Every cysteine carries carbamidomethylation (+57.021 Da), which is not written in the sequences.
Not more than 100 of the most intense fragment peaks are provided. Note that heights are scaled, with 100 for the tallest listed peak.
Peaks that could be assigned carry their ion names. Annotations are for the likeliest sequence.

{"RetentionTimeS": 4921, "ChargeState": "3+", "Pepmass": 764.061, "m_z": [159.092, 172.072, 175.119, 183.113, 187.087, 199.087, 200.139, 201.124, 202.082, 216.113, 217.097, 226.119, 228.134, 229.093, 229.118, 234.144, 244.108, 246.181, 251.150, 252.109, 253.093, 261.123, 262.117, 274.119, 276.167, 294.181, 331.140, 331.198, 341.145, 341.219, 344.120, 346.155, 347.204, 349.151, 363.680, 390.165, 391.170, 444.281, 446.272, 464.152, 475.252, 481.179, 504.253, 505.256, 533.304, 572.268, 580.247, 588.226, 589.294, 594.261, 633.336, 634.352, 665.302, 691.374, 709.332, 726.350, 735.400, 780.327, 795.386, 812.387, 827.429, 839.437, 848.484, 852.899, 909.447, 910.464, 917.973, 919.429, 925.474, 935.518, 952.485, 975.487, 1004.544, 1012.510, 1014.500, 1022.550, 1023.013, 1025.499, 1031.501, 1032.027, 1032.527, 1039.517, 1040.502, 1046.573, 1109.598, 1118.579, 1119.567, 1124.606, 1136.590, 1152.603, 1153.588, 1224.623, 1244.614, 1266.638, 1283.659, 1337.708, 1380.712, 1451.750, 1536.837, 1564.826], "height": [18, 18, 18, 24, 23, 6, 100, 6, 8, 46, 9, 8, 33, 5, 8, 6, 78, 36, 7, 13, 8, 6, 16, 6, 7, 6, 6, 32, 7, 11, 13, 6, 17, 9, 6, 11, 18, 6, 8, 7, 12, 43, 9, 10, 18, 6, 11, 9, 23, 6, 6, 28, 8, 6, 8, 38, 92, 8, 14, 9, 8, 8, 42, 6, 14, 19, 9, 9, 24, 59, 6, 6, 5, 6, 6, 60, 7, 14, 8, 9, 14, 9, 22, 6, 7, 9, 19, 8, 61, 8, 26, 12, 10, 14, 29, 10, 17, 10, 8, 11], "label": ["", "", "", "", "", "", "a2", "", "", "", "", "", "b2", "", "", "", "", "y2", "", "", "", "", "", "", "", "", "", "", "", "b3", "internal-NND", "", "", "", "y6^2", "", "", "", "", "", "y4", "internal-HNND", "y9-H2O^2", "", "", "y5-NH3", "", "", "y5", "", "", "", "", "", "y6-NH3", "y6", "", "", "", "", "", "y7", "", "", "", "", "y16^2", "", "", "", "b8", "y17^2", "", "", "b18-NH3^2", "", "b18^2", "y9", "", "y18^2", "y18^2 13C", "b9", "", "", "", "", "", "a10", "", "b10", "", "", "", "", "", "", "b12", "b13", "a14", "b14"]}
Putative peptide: NLIDNRPESLLDAIHNNDVK
Estimated confidence: 0.99
Intensity explained: 29% | Cleavages seen: 13 of 19 | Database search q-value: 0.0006

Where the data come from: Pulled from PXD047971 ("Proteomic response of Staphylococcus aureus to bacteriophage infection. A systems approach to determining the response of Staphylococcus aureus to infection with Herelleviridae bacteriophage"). Species: Staphylococcus aureus. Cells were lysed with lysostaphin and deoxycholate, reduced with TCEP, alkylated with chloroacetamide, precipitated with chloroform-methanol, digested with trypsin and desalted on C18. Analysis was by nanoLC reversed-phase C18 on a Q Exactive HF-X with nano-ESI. Recorded for this sample: strain: SA191REV (sequence type 239); material: cells; medium: LB. Peptides were generated by digestion with trypsin.